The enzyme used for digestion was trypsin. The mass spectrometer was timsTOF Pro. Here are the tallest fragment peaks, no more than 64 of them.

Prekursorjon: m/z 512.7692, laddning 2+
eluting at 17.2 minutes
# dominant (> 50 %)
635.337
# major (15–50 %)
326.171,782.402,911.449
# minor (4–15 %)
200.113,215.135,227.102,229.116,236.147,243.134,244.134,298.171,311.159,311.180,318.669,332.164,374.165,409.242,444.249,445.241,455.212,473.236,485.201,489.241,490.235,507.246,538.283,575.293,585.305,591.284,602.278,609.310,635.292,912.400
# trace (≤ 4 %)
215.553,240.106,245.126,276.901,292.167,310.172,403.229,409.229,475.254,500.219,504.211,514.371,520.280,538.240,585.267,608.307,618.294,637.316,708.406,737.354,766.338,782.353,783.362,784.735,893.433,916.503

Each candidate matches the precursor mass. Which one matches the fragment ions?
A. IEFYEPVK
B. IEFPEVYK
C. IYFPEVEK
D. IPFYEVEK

B, which is IEFPEVYK.

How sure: near certain
Marked peaks: a2 = 215.14; internal PE = 227.10; internal EV = 229.12; b2 = 243.13; internal FP = 245.13; y2-H2O = 292.17; y2 = 310.17; internal PEV = 326.17; y3 = 409.24; internal FPEV = 473.24; y4-H2O = 520.28; y4 = 538.28; y5 = 635.34; y6 = 782.40; y7-H2O = 893.43; y7 = 911.45